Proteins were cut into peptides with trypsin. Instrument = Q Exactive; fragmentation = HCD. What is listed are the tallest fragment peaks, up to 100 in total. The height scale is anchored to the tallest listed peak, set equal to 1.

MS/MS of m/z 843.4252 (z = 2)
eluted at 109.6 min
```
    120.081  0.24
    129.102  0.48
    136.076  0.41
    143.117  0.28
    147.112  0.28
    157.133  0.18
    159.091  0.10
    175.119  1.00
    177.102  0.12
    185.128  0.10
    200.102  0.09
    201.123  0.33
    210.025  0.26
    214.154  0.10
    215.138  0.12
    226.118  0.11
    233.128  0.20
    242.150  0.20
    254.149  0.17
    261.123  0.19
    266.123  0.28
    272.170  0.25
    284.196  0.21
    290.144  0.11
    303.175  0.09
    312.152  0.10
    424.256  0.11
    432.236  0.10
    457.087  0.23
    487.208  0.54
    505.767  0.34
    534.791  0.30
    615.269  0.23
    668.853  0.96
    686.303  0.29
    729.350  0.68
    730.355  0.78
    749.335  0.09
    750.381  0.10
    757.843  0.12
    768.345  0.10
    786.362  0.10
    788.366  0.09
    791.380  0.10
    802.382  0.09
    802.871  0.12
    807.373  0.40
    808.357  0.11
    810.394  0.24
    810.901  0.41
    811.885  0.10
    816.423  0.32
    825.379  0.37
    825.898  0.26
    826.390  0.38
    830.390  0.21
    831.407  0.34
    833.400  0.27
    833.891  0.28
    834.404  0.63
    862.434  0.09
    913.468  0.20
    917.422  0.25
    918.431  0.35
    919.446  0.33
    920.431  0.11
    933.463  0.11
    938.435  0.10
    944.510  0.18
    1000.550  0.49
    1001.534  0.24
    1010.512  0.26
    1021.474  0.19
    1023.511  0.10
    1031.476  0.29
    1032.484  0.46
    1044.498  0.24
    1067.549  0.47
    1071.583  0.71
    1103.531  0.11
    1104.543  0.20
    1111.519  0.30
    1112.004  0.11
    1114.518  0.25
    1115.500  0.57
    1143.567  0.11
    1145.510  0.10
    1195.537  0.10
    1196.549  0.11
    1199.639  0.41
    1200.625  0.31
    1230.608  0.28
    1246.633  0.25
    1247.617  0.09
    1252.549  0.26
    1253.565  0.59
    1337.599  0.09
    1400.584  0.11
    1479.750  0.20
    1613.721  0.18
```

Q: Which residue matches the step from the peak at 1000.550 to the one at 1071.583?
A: Difference 71.033, in line with alanine (A) (residue mass 71.037).

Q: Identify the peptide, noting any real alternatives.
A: WYHQAGTPELTVQR
Certainty: 0.99

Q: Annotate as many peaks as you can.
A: 175.119 y1, 303.175 y2, 1000.550 y9, 1071.583 y10, 1199.639 y11, 668.853 y12^2+, 750.381 y13^2+, 487.208 b3, 615.269 b4, 686.303 b5, 136.076 Y immonium, 159.091 W immonium